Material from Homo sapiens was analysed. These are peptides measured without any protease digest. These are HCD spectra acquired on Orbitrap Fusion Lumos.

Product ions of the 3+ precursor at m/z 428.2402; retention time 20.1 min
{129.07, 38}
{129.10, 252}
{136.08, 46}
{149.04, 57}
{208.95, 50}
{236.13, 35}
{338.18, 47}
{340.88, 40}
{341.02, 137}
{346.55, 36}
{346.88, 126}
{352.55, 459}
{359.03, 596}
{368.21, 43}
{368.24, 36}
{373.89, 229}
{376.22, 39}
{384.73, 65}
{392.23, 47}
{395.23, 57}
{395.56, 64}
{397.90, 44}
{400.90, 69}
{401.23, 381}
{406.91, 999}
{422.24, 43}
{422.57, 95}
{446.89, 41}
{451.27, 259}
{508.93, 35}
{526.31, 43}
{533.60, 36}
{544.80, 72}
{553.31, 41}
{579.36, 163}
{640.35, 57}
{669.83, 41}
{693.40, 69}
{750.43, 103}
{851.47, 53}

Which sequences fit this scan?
{"RM(+15.99)KTGNKIRY": "99%"}

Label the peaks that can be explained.
406.91 [prec-CH4SO(3+)], 451.27 [y3], 579.36 [y4], 750.43 [y6], 422.57 [prec-NH3(3+)], 693.40 [y5], 640.35 [b6-CH4SO], 851.47 [y7], 338.18 [y2], 136.08 [immonium Y], 526.31 [b5-CH4SO], 422.24 [prec-H2O(3+)], 368.24 [b3-CH4SO]

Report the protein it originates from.
Putative ribosomal protein eL39-like 5 (RPL39P5, Q59GN2), residues 28 to 37; the same sequence is also encoded elsewhere (other genes: 1).